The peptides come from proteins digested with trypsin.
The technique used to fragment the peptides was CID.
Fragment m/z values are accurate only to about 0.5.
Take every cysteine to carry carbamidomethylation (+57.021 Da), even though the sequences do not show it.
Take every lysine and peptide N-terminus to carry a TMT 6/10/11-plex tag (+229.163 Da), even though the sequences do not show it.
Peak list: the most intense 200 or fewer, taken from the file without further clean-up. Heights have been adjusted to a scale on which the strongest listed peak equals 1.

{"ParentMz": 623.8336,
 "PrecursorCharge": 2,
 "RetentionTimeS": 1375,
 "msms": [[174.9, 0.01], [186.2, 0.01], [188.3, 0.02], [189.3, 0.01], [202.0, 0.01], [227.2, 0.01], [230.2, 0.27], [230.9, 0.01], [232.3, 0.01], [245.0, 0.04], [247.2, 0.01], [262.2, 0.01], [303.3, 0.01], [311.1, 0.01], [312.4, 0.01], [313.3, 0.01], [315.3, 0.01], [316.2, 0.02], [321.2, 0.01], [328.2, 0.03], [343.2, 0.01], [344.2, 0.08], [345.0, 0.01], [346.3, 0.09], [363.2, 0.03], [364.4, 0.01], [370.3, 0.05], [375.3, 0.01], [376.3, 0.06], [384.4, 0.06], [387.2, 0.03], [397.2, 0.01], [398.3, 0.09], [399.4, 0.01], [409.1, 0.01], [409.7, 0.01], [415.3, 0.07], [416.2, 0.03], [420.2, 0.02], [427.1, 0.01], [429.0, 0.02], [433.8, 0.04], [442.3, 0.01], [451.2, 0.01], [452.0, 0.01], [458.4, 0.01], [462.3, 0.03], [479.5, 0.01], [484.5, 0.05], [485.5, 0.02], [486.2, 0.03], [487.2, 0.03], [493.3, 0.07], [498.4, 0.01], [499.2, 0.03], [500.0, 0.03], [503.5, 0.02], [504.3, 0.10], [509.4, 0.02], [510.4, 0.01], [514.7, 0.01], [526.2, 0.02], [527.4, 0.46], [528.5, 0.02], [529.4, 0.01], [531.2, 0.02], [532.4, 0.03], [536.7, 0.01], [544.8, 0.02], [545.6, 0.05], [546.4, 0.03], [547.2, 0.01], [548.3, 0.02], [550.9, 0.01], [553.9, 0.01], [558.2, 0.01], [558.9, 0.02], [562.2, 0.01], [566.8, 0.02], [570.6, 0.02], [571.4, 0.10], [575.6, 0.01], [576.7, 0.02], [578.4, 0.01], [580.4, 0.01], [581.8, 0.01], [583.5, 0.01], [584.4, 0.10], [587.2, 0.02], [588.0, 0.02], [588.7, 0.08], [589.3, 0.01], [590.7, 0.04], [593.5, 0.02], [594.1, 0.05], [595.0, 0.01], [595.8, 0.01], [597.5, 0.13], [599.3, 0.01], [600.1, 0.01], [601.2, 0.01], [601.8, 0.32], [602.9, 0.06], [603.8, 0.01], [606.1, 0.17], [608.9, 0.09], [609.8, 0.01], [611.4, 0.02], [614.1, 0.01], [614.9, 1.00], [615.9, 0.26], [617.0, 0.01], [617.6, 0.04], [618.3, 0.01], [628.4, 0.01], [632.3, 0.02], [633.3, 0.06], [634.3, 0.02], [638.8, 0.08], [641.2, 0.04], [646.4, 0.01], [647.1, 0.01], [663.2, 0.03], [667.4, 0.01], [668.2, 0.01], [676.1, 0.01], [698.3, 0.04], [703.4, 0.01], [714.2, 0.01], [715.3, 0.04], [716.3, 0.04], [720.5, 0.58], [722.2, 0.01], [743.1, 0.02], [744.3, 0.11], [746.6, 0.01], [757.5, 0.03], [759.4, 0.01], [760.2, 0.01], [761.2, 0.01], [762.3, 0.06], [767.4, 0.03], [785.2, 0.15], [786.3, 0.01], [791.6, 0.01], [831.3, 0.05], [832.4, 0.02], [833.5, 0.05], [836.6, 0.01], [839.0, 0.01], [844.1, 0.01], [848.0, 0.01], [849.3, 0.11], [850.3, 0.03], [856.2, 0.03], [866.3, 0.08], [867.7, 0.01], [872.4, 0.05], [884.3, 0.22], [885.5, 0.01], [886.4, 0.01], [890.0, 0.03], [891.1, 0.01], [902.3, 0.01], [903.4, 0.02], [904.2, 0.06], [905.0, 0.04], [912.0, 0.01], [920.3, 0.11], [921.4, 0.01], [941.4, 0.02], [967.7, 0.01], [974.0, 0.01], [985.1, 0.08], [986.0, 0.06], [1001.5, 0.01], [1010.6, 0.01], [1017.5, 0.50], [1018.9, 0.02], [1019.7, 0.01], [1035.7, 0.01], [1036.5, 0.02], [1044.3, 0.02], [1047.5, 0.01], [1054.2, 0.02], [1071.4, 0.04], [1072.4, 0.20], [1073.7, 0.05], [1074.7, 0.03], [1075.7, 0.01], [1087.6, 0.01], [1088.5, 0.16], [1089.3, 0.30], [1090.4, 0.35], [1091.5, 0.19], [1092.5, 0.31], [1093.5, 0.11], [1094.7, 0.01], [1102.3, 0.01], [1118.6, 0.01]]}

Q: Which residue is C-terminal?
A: Arginine, R.

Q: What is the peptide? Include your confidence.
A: PAEGGGSVTSR [very high]

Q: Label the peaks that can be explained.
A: 245.0 y2-NH3, 363.2 y3, 364.4 y3 M+1, 398.3 b2, 399.4 b2 M+1, 462.3 y4, 499.2 a3, 527.4 b3, 528.5 b3 M+1, 584.4 b4, 606.1 y6, 614.9 prec-H2O^2+, 641.2 b5, 663.2 y7, 698.3 b6, 720.5 y8, 767.4 b7-H2O, 785.2 b7, 786.3 b7 M+1, 831.3 y9-H2O, 832.4 y9-H2O M+1, 849.3 y9, 850.3 y9 M+1, 866.3 b8-H2O, 884.3 b8, 885.5 b8 M+1, 903.4 y10-NH3, 920.3 y10, 921.4 y10 M+1, 1072.4 b10

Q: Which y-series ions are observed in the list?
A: y3, y4, y6, y7, y8, y9 and y10.

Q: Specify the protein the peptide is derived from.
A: Glutamate decarboxylase 2 (Gad2, P48320), residues 55 to 65.

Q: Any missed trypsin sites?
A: Zero.

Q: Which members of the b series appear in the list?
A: b2, b3, b4, b5, b6, b7, b8 and b10.